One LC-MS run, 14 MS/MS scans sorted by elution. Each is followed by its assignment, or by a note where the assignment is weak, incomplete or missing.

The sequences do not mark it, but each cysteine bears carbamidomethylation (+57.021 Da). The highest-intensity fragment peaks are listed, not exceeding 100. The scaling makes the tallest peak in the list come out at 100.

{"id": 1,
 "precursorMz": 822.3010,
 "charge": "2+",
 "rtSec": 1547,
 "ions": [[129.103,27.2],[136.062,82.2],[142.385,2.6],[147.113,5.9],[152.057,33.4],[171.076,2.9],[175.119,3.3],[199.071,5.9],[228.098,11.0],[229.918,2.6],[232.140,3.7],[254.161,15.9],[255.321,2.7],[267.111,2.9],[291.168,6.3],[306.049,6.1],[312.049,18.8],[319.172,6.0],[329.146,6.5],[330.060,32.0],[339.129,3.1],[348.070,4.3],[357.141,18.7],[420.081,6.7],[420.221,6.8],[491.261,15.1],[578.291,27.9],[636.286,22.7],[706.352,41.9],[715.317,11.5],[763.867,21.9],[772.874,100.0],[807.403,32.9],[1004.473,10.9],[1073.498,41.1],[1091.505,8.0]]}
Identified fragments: 706.352 y8; 807.403 y9; 578.291 y6; 357.141 b4-98; 491.261 y5; 228.098 b3-98; 1004.473 y11-98; 1091.505 y12-98; 420.221 y4; 319.172 y3; 232.140 y2; 175.119 y1
Suggested sequence: TGS[Phospho]ESS[Phospho]QTGASATSGR
Reliability: 0.65
Not ruled out: T[Phospho]GSESS[Phospho]QTGASATSGR (0.20); TGS[Phospho]ES[Phospho]SQTGASATSGR (0.10)
These differ only in where the modification sits.
Source protein: Eukaryotic translation initiation factor 4B (Eif4b, Q8BGD9) | Protein positions: 420-435

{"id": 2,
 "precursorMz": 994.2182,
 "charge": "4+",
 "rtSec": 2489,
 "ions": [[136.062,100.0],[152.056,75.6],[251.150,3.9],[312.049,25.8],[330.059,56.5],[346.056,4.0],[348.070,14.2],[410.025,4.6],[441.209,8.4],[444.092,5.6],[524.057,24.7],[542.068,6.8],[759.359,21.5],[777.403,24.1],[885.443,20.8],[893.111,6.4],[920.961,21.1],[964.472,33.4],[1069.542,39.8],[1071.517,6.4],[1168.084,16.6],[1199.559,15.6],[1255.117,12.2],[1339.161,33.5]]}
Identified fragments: 1069.542 y22^2; 1339.161 y29-98^2; 964.472 y20^2; 777.403 y16^2; 759.359 b7; 920.961 y19^2; 885.443 y18^2; 1168.084 y25-98^2; 1199.559 b11; 1255.117 y27-98^2; 441.209 int(PSQQ); 1071.517 b10
Suggested sequence: KANSTQEPSQQPASSGAS[Phospho]PLSASEGPESPGSSRPSVAGLR
Reliability: 0.75
Not ruled out: KANSTQEPSQQPASS[Phospho]GASPLSASEGPESPGSSRPSVAGLR (0.10); KANSTQEPSQQPAS[Phospho]SGASPLSASEGPESPGSSRPSVAGLR (0.05)
These differ only in where the modification sits.
Source protein: PDZ and LIM domain protein 5 (Pdlim5, Q8CI51) | Protein positions: 305-344

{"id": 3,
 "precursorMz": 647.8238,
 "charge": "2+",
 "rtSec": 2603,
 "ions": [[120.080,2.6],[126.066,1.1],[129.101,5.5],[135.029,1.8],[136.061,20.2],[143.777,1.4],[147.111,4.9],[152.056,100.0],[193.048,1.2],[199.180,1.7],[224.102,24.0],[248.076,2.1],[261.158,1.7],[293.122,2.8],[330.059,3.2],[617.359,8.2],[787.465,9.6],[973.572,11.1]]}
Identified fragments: 224.102 b3-98; 973.572 y10; 787.465 y8; 617.359 y6; 129.101 y1-18; 147.111 y1
Suggested sequence: S[Phospho]PGSVAVSNGVIK
Reliability: 0.90
Modified residues: phosphorylation on S1 | Chemical formula: C52H92N15O21P | Source protein: SEC23-interacting protein (Sec23ip, Q6NZC7) | Protein positions: 600-612

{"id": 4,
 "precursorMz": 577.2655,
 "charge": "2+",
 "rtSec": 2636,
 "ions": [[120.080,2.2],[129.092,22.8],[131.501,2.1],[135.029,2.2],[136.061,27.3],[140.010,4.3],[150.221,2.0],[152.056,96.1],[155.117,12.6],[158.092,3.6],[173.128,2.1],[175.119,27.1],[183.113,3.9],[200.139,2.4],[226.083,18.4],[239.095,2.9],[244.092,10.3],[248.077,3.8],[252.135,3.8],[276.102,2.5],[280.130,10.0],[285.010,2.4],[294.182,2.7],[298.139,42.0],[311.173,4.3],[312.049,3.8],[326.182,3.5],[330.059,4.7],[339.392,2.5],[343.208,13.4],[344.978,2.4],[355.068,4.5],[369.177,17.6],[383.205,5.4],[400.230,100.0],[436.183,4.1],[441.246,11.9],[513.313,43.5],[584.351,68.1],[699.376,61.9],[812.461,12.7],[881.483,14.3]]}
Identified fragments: 400.230 y4; 584.351 y6; 699.376 y7; 513.313 y5; 175.119 y1; 881.483 y9-98; 343.208 y3; 812.461 y8; 441.246 y9-98^2; 244.092 b3-98; 383.205 y4-17; 158.092 y1-17; 326.182 y3-17
Suggested sequence: SSS[Phospho]LDALGPAR
Reliability: 0.95
Modified residues: phosphorylation on S3 | Chemical formula: C44H77N14O20P | Source protein: Uncharacterized protein C1orf198 homolog (Q8C3W1) | Protein positions: 174-184

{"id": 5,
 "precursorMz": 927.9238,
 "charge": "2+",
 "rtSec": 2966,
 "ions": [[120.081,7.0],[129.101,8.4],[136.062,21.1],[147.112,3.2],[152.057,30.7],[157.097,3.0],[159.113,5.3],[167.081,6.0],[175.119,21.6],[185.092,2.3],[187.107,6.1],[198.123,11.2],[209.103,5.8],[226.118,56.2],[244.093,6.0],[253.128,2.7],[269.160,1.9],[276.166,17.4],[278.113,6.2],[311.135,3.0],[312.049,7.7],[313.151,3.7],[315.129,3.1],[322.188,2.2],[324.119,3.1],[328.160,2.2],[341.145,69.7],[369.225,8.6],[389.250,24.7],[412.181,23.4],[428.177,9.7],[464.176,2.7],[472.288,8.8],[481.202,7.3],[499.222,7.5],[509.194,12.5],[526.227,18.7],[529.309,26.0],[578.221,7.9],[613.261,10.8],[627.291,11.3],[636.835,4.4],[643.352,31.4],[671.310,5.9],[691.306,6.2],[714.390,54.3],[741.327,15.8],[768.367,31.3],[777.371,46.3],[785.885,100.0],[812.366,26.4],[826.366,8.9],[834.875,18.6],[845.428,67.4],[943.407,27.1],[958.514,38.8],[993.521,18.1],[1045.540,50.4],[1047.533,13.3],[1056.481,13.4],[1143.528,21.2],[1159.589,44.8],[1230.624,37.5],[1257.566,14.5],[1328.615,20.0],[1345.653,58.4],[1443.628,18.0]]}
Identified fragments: 785.885 y15-98^2; 341.145 int(PQD); 845.428 y8-98; 1345.653 y13-98; 226.118 int(PQ); 714.390 y7-98; 1045.540 y10-98; 1159.589 y11-98; 958.514 y9-98; 1230.624 y12-98; 643.352 y6-98; 943.407 y8; 812.366 y7; 529.309 y5-98; 389.250 y3; 412.181 int(PQDA); 175.119 y1; 1143.528 y10; 526.227 int(PQDAN); 834.875 y15^2; 1443.628 y13; 276.166 y2; 741.327 y6; 1257.566 y11; 1056.481 y9; 627.291 y5; 198.123 int(PQ-28); 613.261 int(PQDANS); 428.177 int(SPQD); 826.366 y15-17^2; 472.288 y4-98; 187.107 b2; 244.093 int(QD); 167.081 int(SP-18); 159.113 a2; 313.151 int(SPQ); 315.129 int(QDA); 157.097 int(SP-28); 185.092 int(SP)
Suggested sequence: VSPQDANSLMANGT[Phospho]LTR
Reliability: 0.99
Modified residues: phosphorylation on T14 | Chemical formula: C72H124N23O30PS

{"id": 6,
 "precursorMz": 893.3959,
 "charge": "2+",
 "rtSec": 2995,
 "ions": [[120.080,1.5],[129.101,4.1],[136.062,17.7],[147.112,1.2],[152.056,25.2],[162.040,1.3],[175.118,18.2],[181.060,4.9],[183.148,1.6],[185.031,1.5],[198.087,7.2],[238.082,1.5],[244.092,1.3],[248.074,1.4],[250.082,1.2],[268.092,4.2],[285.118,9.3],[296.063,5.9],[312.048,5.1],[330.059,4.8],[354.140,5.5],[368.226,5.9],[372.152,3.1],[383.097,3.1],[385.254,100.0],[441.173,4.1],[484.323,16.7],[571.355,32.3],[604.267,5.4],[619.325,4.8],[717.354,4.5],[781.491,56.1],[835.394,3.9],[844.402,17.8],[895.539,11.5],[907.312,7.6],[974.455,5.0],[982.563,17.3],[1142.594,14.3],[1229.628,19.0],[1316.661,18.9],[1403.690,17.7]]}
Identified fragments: 385.254 y3; 781.491 y7; 571.355 y5; 1229.628 y11; 1316.661 y12; 175.118 y1; 844.402 prec-98^2; 1403.690 y13; 982.563 y9; 484.323 y4; 1142.594 y10; 895.539 y8; 285.118 b3-98; 907.312 b9-98; 198.087 b2-98; 296.063 b2; 368.226 y3-17; 383.097 b3; 372.152 b4-98
Suggested sequence: S[Phospho]QSSSSCSNPISVPLR
Reliability: 0.98
Modified residues: phosphorylation on S1 | Chemical formula: C68H117N22O30PS | Source protein: Insulin receptor substrate 1 (Irs1, P35569) | Protein positions: 265-280

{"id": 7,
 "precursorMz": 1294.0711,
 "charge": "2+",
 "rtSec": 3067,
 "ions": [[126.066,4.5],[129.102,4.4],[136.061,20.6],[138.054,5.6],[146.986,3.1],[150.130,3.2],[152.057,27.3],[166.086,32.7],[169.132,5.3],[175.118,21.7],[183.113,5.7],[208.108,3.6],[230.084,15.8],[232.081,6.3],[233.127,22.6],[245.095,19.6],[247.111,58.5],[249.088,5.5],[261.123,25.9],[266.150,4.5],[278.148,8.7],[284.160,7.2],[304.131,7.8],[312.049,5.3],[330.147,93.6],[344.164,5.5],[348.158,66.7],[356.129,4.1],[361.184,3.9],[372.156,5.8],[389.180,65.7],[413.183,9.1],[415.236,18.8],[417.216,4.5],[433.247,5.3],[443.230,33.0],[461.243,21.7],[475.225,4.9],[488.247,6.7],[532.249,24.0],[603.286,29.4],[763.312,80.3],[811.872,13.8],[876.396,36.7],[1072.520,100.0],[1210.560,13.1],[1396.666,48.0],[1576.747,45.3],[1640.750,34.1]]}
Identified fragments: 1072.520 y10; 330.147 b3-18; 763.312 y7; 348.158 b3; 389.180 int(PYQ); 247.111 b2; 1396.666 y14-98; 876.396 y8; 1640.750 y16-98; 443.230 b4-18; 603.286 y6; 261.123 int(PY); 532.249 y5; 233.127 int(PY-28); 175.118 y1; 461.243 b4; 245.095 int(PM[Oxidation]); 413.183 int(PM[Oxidation]PA); 284.160 b3-64; 183.113 b2-64; 249.088 int(M[Oxidation]T); 433.247 a4; 475.225 y4
Suggested sequence: VM[Oxidation]TIPYQPM[Oxidation]PASS[Phospho]PVICAGGQDR
Reliability: 0.85
Not ruled out: VM[Oxidation]TIPYQPM[Oxidation]PAS[Phospho]SPVICAGGQDR (0.10)
These differ only in where the modification sits.
Modified residues: oxidation on M2, oxidation on M9 and phosphorylation on S13 | Chemical formula: C106H172N29O38PS3 | Source protein: Poly(rC)-binding protein 1 (Pcbp1, P60335) | Protein positions: 178-200

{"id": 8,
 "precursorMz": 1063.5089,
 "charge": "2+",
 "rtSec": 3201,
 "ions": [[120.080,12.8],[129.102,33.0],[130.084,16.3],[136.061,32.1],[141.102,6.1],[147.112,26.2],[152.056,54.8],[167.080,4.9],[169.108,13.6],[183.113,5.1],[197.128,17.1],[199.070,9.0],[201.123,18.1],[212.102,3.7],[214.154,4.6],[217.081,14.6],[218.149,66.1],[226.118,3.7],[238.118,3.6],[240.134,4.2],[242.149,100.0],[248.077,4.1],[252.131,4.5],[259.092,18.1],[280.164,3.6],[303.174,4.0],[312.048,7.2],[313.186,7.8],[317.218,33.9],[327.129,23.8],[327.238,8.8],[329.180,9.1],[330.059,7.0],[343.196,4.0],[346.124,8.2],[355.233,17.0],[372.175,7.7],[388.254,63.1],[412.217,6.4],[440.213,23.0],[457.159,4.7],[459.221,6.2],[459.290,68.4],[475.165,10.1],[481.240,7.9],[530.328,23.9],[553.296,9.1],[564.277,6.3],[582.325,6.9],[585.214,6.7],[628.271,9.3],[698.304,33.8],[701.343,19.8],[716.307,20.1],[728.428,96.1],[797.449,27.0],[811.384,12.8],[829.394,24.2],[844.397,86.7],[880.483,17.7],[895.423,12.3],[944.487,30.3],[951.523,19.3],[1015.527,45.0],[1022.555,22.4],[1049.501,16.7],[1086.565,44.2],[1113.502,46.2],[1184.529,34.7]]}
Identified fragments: 242.149 b3; 728.428 y8; 459.290 y5; 218.149 y2; 388.254 y4; 1113.502 y11; 1015.527 y11-98; 1086.565 y12-98; 1184.529 y12; 317.218 y3; 129.102 y1-18; 944.487 y10-98; 797.449 y9-98; 147.112 y1; 829.394 b8; 530.328 y6; 201.123 y2-17; 259.092 int(EE); 355.233 b4; 1049.501 y11-64; 130.084 y1-17; 217.081 int(SE); 811.384 b8-18; 895.423 y9; 475.165 int(SEEE); 553.296 b6-18; 199.070 int(SE-18); 327.238 a4; 346.124 int(SEE); 313.186 int(AAAV); 372.175 int(EEL); 412.217 int(PTAAA); 214.154 a3
Suggested sequence: GAILSEEELAAM[Oxidation]S[Phospho]PTAAAVAK
Reliability: 0.99
Modified residues: oxidation on M12 and phosphorylation on S13 | Chemical formula: C87H149N22O35PS | Source protein: Nucleoprotein TPR (Tpr, F6ZDS4) | Protein positions: 441-461

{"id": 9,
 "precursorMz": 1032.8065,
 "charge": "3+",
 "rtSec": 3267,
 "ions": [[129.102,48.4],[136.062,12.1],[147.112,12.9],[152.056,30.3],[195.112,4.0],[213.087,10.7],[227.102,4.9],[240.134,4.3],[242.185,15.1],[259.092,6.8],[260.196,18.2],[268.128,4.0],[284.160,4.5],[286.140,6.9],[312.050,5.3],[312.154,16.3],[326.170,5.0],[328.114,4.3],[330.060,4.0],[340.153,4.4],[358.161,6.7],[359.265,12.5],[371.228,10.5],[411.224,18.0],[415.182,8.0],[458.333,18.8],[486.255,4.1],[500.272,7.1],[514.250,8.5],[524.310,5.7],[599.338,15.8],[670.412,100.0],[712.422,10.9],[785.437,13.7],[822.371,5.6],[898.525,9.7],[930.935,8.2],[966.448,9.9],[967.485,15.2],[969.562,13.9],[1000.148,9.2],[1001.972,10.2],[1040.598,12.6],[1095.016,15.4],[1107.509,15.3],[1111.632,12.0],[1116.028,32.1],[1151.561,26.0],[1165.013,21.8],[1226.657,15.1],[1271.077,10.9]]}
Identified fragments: 670.412 y6; 129.102 y1-18; 1165.013 b21-98^2; 458.333 y4; 260.196 y2; 411.224 int(PDVV); 312.154 int(PDV); 599.338 b5; 1107.509 b20-98^2; 1226.657 y12; 242.185 b2; 969.562 y9; 785.437 y7; 147.112 y1; 1040.598 y10; 359.265 y3; 1111.632 y11; 712.422 b6; 213.087 int(DP); 371.228 b3; 898.525 y8; 1000.148 prec-98^3; 500.272 b4; 259.092 int(EE); 358.161 int(EEV); 524.310 int(PDVVI); 326.170 int(LDP); 328.114 int(DPD); 486.255 int(KEEV)
Suggested sequence: IKEEVLS[Phospho]ES[Phospho]ETEAHQDAAALDPDVVIK
Reliability: 0.50
Not ruled out: IKEEVLS[Phospho]ESET[Phospho]EAHQDAAALDPDVVIK (0.25); IKEEVLSES[Phospho]ET[Phospho]EAHQDAAALDPDVVIK (0.20)
These differ only in where the modification sits.
Source protein: Anaphase-promoting complex subunit 4 (Anapc4, Q91W96) | Protein positions: 771-797

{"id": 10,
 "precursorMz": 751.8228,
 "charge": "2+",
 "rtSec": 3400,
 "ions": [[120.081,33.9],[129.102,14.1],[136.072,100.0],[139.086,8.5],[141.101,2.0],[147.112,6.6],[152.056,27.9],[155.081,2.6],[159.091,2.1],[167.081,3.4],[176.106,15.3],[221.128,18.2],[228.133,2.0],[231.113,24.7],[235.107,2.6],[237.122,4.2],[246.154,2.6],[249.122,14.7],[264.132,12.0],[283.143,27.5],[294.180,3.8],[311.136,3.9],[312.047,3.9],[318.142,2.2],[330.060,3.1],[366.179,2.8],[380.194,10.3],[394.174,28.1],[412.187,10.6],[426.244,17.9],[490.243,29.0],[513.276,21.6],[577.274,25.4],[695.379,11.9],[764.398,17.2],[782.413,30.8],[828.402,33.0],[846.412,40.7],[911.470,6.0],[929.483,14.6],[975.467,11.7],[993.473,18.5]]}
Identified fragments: 846.412 y8-98; 120.081 imm(F); 490.243 y4; 394.174 b3-18; 283.143 int(YF-28); 577.274 y5; 231.113 b2-18; 513.276 y5-64; 993.473 y9-98; 221.128 a2; 426.244 y4-64; 249.122 b2; 412.187 b3; 380.194 y7-98^2; 311.136 int(YF); 246.154 y2; 235.107 int(FS)
Suggested sequence: FTYFSS[Phospho]LSPM[Oxidation]AR
Reliability: 0.90
Not ruled out: FTYFS[Phospho]SLSPM[Oxidation]AR (0.10)
These differ only in where the modification sits.
Modified residues: phosphorylation on S6 and oxidation on M10 | Chemical formula: C65H96N15O22PS | Source protein: Uncharacterized protein C1orf198 homolog (Q8C3W1) | Protein positions: 30-41

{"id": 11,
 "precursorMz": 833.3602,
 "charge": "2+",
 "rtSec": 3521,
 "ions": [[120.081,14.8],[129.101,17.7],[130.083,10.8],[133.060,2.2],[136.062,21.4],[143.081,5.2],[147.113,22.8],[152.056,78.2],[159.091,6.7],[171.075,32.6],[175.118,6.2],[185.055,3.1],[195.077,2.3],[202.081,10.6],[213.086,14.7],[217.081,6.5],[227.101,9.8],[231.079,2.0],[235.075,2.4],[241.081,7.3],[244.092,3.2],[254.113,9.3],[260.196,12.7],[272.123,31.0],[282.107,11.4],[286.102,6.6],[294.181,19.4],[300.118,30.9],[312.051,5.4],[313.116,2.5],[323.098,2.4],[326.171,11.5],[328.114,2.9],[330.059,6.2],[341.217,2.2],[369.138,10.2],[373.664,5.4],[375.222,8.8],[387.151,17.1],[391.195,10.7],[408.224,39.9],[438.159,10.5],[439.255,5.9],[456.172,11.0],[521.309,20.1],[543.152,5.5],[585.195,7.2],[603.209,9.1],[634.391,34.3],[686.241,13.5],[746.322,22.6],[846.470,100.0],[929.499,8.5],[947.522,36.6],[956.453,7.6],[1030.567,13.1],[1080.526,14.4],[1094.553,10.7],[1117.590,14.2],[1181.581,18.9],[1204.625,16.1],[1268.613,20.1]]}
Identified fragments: 846.470 y7; 408.224 y3; 947.522 y8; 634.391 y5; 171.075 b2-98; 300.118 b3-98; 147.113 y1; 521.309 y4; 1268.613 y11; 294.181 y2; 1181.581 y10; 129.101 y1-18; 387.151 b4-98; 1204.625 y11-64; 120.081 imm(F); 213.086 int(PD); 1117.590 y10-64; 326.171 int(PDL); 391.195 y3-17; 1094.553 y9; 929.499 y8-18; 217.081 int(ES); 439.255 int(PDLL); 235.075 int(SM[Oxidation]); 341.217 int(LLN)
Suggested sequence: ST[Phospho]ESSM[Oxidation]TPDLLNFK
Reliability: 0.55
Not ruled out: S[Phospho]TESSM[Oxidation]TPDLLNFK (0.45)
These differ only in where the modification sits.

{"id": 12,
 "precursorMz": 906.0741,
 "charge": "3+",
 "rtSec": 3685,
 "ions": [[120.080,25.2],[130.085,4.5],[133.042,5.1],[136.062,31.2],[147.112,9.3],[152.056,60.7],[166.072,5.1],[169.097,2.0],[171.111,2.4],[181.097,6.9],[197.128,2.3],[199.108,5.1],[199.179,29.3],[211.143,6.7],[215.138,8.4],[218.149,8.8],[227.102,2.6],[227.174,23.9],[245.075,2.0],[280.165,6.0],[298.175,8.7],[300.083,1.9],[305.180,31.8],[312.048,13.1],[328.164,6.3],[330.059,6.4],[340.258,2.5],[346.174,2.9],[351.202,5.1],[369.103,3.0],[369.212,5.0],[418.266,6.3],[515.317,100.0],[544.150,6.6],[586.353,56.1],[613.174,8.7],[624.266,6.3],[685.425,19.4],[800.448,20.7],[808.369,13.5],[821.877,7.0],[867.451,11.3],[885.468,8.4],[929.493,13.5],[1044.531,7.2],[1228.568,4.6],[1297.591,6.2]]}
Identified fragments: 515.317 y5; 586.353 y6; 305.180 y3; 199.179 a2; 120.080 imm(F); 227.174 b2; 800.448 y8; 685.425 y7; 929.493 y9; 867.451 b9-18; 147.112 y1; 218.149 y2; 298.175 int(PLS); 215.138 int(LT); 885.468 b9; 181.097 int(PT-18); 211.143 int(PL); 418.266 y4; 328.164 int(PTF-18); 280.165 int(PLS-18); 199.108 int(PT); 133.042 imm(C(cam)); 369.212 int(APLS); 1228.568 y12-98; 130.085 y1-17; 346.174 int(PTF); 340.258 b3; 171.111 int(VA); 197.128 int(LT-18); 169.097 int(AP); 245.075 int(DE)
Suggested sequence: LILTDNGSAPTFCS[Phospho]DDEDVAPLSAK
Reliability: 0.90
Not ruled out: LILTDNGSAPT[Phospho]FCSDDEDVAPLSAK (0.10)
These differ only in where the modification sits.
Modified residues: phosphorylation on S14 | Chemical formula: C112H179N28O46PS | Source protein: Protein FAM193A (Fam193a, Q8CGI1) | Protein positions: 280-304

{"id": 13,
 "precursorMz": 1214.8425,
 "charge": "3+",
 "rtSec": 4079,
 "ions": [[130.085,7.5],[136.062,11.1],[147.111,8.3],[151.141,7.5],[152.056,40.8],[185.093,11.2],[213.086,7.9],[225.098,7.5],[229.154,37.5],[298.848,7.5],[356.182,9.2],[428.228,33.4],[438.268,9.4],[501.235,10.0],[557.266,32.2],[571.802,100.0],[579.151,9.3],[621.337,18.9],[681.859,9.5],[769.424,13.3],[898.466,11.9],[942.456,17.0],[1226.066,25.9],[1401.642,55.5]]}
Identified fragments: 1401.642 y13; 428.228 y4; 557.266 y5; 769.424 y7; 898.466 y8; 185.093 b2-18; 147.111 y1; 130.085 y1-17
Suggested sequence: TTSTSNPS[Phospho]S[Phospho]PAPDWYKDFVTDTDAEVLEHSGK
Reliability: 0.05
Not ruled out: TTSTS[Phospho]NPSS[Phospho]PAPDWYKDFVTDTDAEVLEHSGK (0.05); TT[Phospho]STSNPSS[Phospho]PAPDWYKDFVTDTDAEVLEHSGK (0.05); TTS[Phospho]TSNPSS[Phospho]PAPDWYKDFVTDTDAEVLEHSGK (0.05)
These differ only in where the modification sits.

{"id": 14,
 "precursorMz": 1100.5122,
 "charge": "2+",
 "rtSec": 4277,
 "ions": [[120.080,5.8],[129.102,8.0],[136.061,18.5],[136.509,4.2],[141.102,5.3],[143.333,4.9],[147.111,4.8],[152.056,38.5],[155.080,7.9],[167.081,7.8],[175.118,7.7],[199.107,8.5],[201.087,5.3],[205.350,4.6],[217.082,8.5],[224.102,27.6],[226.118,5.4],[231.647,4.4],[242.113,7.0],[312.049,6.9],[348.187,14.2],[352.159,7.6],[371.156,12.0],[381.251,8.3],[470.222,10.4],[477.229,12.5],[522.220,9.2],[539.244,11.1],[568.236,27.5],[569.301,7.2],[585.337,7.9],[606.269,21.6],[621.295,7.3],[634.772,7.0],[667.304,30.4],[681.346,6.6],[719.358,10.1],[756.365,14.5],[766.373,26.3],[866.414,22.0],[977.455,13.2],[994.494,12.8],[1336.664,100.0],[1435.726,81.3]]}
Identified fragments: 1336.664 y11; 1435.726 y12; 667.304 b8-98; 224.102 int(PGS-18); 568.236 b7-98; 766.373 b9-98; 866.414 y7; 606.269 y5; 348.187 y3; 977.455 y8-17; 994.494 y8; 477.229 y4; 371.156 int(PGSE); 470.222 int(PGSEV); 719.358 y6; 217.082 int(SE); 129.102 y1-18; 155.080 int(PG); 352.159 b5-98; 242.113 int(PGS); 120.080 imm(F); 147.111 y1
Suggested sequence: AGS[Phospho]PGSEVVTLQQFLEESNK
Reliability: 0.85
Not ruled out: AGSPGS[Phospho]EVVTLQQFLEESNK (0.10)
These differ only in where the modification sits.
Modified residues: phosphorylation on S3 | Chemical formula: C91H147N24O37P | Source protein: Girdin (Ccdc88a, Q5SNZ0) | Protein positions: 1675-1694

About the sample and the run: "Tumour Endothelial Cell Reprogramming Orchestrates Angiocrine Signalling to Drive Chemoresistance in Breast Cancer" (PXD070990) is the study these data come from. Sampled organism(s): Mus musculus. Sample conditions: strain: MMTV-PyMT tumour-derived cancer cells; material: cultured tumour epithelial cells; time: 2 days; extract: phosphopeptides (TiO2 enrichment). Digestion of the proteins employed trypsin. Mass spectrometer used: Q Exactive.